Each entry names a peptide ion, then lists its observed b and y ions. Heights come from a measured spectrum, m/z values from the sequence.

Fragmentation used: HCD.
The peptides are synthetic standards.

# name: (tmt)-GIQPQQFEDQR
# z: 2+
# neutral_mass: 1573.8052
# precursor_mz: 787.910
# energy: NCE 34
# mass	I(rel)	assignment
303.18	999	y2+
528.33	490	b3+
400.28	240	b2+
1047.49	160	y8+
287.19	130	b1+
1272.64	120	b9+
175.12	110	y1+
753.45	70	b5+
881.50	60	b6+
418.20	50	y3+
694.32	30	y5+
1157.62	30	b8+
1175.54	30	y9+
547.25	20	y4+
822.37	20	y6+
1028.57	20	b7+
1288.63	10	y10+
1400.70	10	b10+
//

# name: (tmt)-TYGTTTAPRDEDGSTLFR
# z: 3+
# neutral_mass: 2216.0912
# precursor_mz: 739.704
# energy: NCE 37
# mass	I(rel)	assignment
680.37	999	y6+
175.12	930	y1+
769.37	723	b12++
331.22	310	b1+
647.34	276	b10++
652.35	241	b4+
891.92	241	b15++
925.48	241	b7+
753.40	207	b5+
854.45	207	b6+
551.30	172	b3+
795.40	172	y7+
924.44	172	y8+
943.95	172	y17++
1039.47	172	y9+
646.82	138	y11++
841.40	138	b14++
948.46	138	b16++
1022.00	138	b17++
322.19	103	y2+
494.28	103	b2+
711.86	103	b11++
797.88	103	b13++
862.42	103	y16++
435.27	69	y3+
536.32	69	y4+
589.82	69	b9++
623.35	34	y5+
732.86	34	y13++
783.38	34	y14++
//

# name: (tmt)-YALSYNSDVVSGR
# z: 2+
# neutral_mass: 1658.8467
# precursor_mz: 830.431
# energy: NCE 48
# mass	I(rel)	assignment
393.23	999	b1+
464.27	839	b2+
175.12	509	y1+
517.31	509	y5+
577.35	390	b3+
664.39	390	b4+
319.17	190	y3+
232.14	160	y2+
418.24	130	y4+
827.45	80	b5+
1143.55	70	b8+
417.21	50	y8++
632.34	40	y6+
719.37	30	y7+
941.49	30	b6+
833.41	20	y8+
//

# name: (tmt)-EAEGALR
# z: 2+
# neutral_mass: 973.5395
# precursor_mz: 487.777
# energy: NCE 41
# mass	I(rel)	assignment
175.12	999	y1+
616.31	839	b4+
687.35	569	b5+
416.26	270	y4+
559.29	210	b3+
359.21	180	b1+
430.25	120	b2+
288.20	60	y2+
545.30	30	y5+
//

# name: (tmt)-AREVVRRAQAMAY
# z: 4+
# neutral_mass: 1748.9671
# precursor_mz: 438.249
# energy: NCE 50
# mass	I(rel)	assignment
182.08	999	y1+
389.91	480	b8+++
301.21	240	b1+
229.16	230	b2++
432.60	210	b9+++
293.68	200	b3++
470.80	160	b6++
343.21	120	b4++
392.75	110	b5++
648.40	110	b9++
366.23	100	b7+++
253.12	80	y2+
314.20	80	b6+++
784.49	50	b5+
457.31	40	b2+
456.28	30	b10+++
586.35	30	b3+
940.59	30	b6+
//

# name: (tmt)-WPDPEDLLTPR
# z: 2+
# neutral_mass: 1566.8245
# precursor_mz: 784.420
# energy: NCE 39
# mass	I(rel)	assignment
940.51	999	y8+
416.25	519	b1+
628.33	519	b3+
599.39	410	y5+
1152.59	230	y10+
969.45	170	b6+
272.17	130	y2+
714.41	80	y6+
175.12	40	y1+
486.30	40	y4+
1082.54	40	b7+
373.22	30	y3+
1055.54	30	y9+
843.46	20	y7+
854.42	20	b5+
1195.62	10	b8+
1296.67	10	b9+
1393.72	10	b10+
//

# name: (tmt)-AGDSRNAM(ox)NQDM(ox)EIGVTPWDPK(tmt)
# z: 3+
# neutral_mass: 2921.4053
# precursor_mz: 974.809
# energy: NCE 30
# mass	I(rel)	assignment
473.33	999	y2+
1225.55	240	b20++
871.49	200	y5+
473.26	150	b3+
703.32	120	b11++
1026.47	110	b17++
972.54	90	y6+
897.90	60	b14++
1128.63	60	y8+
436.25	50	y5++
588.36	50	y3+
841.36	50	b13++
926.41	50	b15++
975.95	50	b16++
1162.55	50	b9+
486.77	30	y6++
376.28	20	y1+
774.43	20	y4+
1241.71	20	y9+
301.21	10	b1+
776.84	10	b12++
1071.60	10	y7+
1405.63	10	b11+
1517.79	10	y11+
//

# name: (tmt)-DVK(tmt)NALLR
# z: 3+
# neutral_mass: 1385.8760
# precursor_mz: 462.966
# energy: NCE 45
# mass	I(rel)	assignment
175.12	999	y1+
458.29	819	b4++
345.20	480	b1+
493.81	340	b5++
401.27	330	b3++
472.32	170	y4+
521.85	100	y7++
586.37	90	y5+
288.20	80	y2+
915.57	50	b4+
550.35	40	b6++
986.60	20	b5+
//

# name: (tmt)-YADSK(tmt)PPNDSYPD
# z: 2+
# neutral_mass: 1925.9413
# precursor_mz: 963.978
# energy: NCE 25
# mass	I(rel)	assignment
848.93	999	b11++
723.89	559	b9++
579.30	230	b3+
904.37	220	y8+
1023.59	200	b5+
767.40	130	b10++
1348.66	130	y10+
897.46	70	b12++
231.10	50	y2+
666.37	40	b8++
393.23	30	b1+
394.16	20	y3+
464.27	20	b2+
1261.63	20	y9+
1534.72	20	y12+
560.82	10	b6++
//

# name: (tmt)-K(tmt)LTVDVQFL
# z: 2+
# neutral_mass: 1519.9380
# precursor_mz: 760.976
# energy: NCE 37
# mass	I(rel)	assignment
508.33	999	b5++
621.89	280	b7++
557.87	190	b6++
1015.66	130	b5+
279.17	50	y2+
587.43	50	b1+
450.82	40	b4++
1114.72	40	b6+
132.10	20	y1+
695.43	20	b8++
700.51	20	b2+
801.56	20	b3+
1242.78	20	b7+
900.63	10	b4+
//